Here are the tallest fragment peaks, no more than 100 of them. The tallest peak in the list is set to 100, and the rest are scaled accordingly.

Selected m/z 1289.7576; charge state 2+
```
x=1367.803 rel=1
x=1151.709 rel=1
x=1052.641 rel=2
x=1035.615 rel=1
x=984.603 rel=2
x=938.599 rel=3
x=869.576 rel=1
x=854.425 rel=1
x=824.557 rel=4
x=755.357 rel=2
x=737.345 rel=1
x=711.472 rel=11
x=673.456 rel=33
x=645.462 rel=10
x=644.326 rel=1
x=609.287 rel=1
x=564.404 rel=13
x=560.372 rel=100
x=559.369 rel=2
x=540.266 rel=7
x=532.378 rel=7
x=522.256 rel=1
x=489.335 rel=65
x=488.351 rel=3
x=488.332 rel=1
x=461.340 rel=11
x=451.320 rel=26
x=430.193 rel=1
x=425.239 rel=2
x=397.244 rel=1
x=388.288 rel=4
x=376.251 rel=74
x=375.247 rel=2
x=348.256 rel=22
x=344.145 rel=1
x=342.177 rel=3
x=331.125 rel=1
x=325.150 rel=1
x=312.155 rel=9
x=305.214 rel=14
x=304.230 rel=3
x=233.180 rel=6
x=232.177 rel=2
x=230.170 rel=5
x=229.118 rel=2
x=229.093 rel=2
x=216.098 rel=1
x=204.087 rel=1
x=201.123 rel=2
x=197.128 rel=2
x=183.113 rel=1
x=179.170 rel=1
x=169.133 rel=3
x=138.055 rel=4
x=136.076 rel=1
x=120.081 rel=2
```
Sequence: [TMTpro]-AIAIPVDLDSQVNNLFLK[TMTpro]
Reliability: confident
PTMs: a TMTpro tag on the N-terminus and a TMTpro tag on K18; Monoisotopic mass: 2577.5027 Da; Error: -0.8 ppm; Share of listed intensity explained: 90%; Backbone bonds with an ion: 13 of 17; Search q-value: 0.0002; Source protein: Inositol 1,4,5-trisphosphate-gated calcium channel ITPR1 (Itpr1, P29994); Protein positions: 1548-1565; Protein's organism: Rattus norvegicus; Order not fixed by the main ion series: P5-V6, L8-Q11
Annotation: {"y1": 451.320, "y2": 564.404, "y3": 711.472, "y4": 824.557, "y5": 938.599, "y6": 1052.641, "y7": 1151.709, "b1": 376.251, "b2": 489.335, "b3": 560.372, "b4": 673.456, "b6": 869.576, "b7": 984.603, "y6-NH3": 1035.615, "a1": 348.256, "a2": 461.340, "a3": 532.378, "a4": 645.462, "int PV-CO": 169.133, "int PV": 197.128, "int DL-CO": 201.123, "int SQ": 216.098, "int NN": 229.093, "int DL": 229.118, "int PVD": 312.155, "int DSQ": 331.125, "int QVN": 342.177, "int DLD": 344.145, "int IPVD": 425.239, "int DSQV": 430.193, "int PVDLD": 540.266, "F immonium": 120.081, "tag ion": 305.214}

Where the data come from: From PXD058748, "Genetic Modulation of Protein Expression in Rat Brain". The sample was obtained from Rattus norvegicus. Digest: trypsin. The instrument was Orbitrap Fusion, and the fragmentation method was HCD.